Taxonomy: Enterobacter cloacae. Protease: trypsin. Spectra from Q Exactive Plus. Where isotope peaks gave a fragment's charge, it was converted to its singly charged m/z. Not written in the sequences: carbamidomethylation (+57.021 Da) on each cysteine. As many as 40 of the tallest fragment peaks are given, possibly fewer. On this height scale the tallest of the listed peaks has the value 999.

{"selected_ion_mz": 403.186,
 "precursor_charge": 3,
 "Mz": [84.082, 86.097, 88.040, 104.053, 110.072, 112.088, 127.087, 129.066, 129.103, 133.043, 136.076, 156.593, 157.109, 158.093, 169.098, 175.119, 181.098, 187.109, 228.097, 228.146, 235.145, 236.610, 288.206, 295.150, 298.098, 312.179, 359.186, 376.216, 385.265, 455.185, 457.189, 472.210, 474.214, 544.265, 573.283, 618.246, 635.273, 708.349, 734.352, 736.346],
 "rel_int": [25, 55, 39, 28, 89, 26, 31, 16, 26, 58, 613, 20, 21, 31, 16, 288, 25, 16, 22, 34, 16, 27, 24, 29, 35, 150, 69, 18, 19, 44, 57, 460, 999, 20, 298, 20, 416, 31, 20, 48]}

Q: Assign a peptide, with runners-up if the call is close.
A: RAMDVYCHR
Assignment confidence: 0.99

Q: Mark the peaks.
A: 175.119 (y1), 312.179 (y2), 156.593 (y2++), 472.210 (y3), 236.610 (y3++), 635.273 (y4), 228.146 (b2), 359.186 (b3), 474.214 (b4), 573.283 (b5), 736.346 (b6), 157.109 (y1-H2O), 158.093 (y1-NH3), 295.150 (y2-NH3), 455.185 (y3-NH3), 228.097 (y3-NH3++), 618.246 (y4-NH3), 457.189 (b4-NH3), 708.349 (a6), 298.098 (CH internal), 88.040 (immonium D), 104.053 (immonium M), 110.072 (immonium H), 112.088 (immonium R-NH3), 133.043 (immonium C(cam)), 136.076 (immonium Y)

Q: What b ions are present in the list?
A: b2, b3, b4, b5 and b6.

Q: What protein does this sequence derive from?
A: Acetate kinase (ackA_1, A0A377LW73), residues 72 to 80 (shared; other genes: 1).